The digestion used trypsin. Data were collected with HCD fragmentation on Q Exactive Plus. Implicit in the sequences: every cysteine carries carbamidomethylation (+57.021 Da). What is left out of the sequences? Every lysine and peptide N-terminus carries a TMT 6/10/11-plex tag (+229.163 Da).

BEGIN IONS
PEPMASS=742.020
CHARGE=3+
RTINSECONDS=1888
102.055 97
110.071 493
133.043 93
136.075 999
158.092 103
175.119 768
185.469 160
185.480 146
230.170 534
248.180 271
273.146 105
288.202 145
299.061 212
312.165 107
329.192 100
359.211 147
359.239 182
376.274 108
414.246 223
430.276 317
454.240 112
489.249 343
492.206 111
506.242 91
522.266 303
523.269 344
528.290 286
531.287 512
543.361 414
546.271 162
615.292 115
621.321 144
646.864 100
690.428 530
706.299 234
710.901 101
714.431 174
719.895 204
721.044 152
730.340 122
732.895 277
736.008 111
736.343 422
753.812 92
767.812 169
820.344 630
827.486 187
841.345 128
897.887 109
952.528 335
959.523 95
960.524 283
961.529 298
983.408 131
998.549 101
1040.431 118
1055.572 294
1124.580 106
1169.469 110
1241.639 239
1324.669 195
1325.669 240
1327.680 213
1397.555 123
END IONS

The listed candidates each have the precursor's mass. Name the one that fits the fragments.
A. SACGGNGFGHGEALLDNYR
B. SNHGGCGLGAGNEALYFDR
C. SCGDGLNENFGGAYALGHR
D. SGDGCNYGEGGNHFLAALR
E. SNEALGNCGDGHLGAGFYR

It is D, SGDGCNYGEGGNHFLAALR.

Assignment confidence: secure
Annotation:
imm. E	102.055
imm. H	110.071
imm. C(cam)	133.043
imm. Y	136.075
y1-NH3+	158.092
y1+	175.119
tag ion	230.170
y2+	288.202
y3+	359.239
y7++	414.246
y4+	430.276
b3+	489.249
y10++	528.290
y5+	543.361
b4+	546.271
y12++	621.321
y6+	690.428
b5+	706.299
precursor-H2O+++	736.008
precursor-NH3+++	736.343
b13++	767.812
b6+	820.344
y7+	827.486
b14++	841.345
b15++	897.887
b7+	983.408
y9+	998.549
b8+	1040.431
y10+	1055.572
b9+	1169.469
y12+	1241.639
b12+	1397.555